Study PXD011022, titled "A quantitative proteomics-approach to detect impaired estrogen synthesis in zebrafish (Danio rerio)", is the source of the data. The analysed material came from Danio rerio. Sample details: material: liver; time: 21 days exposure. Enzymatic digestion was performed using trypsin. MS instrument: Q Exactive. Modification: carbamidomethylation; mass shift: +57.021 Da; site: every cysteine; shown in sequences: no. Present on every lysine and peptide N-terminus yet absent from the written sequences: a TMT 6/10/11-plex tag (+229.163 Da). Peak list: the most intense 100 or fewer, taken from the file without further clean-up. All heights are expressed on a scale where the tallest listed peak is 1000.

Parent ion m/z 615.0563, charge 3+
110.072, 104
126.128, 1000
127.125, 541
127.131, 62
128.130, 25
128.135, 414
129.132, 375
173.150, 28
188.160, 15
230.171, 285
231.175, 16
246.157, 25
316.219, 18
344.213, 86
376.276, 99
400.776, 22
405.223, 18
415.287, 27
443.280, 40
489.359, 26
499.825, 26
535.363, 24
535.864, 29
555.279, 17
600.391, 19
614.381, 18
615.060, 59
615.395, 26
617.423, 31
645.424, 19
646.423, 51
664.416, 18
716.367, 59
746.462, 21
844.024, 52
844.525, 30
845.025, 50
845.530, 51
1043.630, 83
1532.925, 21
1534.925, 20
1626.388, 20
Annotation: 376.276 is y(1), 489.359 is y(2), 617.423 is y(3), 746.462 is y(4), 1043.630 is y(7), 344.213 is b(1), 443.280 is b(2), 400.776 is b(3)++, 499.825 is b(5)++, 600.391 is y(3)-NH3, 316.219 is a(1), 415.287 is a(2), 615.060 is p+++, 555.279 is PTVEQ internal, 230.171 is intact tag, 126.128 is tag reporter, 127.125 is tag reporter, 127.131 is tag reporter, 128.130 is tag reporter, 128.135 is tag reporter, 129.132 is tag reporter, 231.175 is intact tag isotope, 615.395 is p+++ isotope
Match: NVKPTVEQLK
How sure: very strong
Could also be: none in contention
PTMs: only the fixed ones | Intensity explained: 84% | Backbone bonds with an ion: 8 of 9 | Protein match: Fibrinogen beta chain (fgb, Q6NYE1) | Residues: 117-126 | Protein's organism: Danio rerio | Observed mass: 1842.147 Da | Order not fixed by the main ion series: P4-T5